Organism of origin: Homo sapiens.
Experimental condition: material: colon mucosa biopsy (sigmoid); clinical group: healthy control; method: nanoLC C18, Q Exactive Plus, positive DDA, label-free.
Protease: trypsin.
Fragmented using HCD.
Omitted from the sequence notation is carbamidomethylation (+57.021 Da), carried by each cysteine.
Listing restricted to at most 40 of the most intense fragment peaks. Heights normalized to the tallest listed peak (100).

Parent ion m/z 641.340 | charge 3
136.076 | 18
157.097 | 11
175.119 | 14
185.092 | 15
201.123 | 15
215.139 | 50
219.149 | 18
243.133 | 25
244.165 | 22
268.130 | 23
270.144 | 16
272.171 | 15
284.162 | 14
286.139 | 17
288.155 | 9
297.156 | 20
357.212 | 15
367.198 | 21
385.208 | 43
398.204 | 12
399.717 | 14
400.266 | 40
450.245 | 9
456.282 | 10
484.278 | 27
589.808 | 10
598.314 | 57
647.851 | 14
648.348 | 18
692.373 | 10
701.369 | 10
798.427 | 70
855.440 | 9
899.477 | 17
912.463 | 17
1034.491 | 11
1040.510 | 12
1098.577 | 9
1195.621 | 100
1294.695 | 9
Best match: IEPSTVVPAQTPWDKPR with an M+1 precursor, probability 90%
Mods: none
Molecular formula: C87H137N23O26
Calculated mass: 1920.0105 Da
Intensity explained: 79%
Backbone bonds with an ion: 10 of 16
Protein match: Presequence protease, mitochondrial (PITRM1, Q5JRX3)
Residues: 291-307
Protein's organism: Homo sapiens
Residues whose order the peaks leave open: I1-E2, P3-V6, A9-Q10, W13-D14
Identified fragments:
- y1, 175.119
- y2, 272.171
- y3, 400.266
- y5, 701.369
- y6, 798.427
- y6 2+, 399.717
- y7, 899.477
- y7 2+, 450.245
- y9, 1098.577
- y10, 1195.621
- y10 2+, 598.314
- y11, 1294.695
- y11 2+, 647.851
- b2, 243.133
- y10-NH3 2+, 589.808
- a2, 215.139
- int(PS-CO), 157.097
- int(PS), 185.092
- int(TV), 201.123
- int(PST-H2O), 268.130
- int(STV-H2O), 270.144
- int(PST), 286.139
- int(STV), 288.155
- int(PAQ), 297.156
- int(PSTV), 385.208
- int(PAQT), 398.204
- int(PSTVV), 484.278
- y11 2+ M+1, 648.348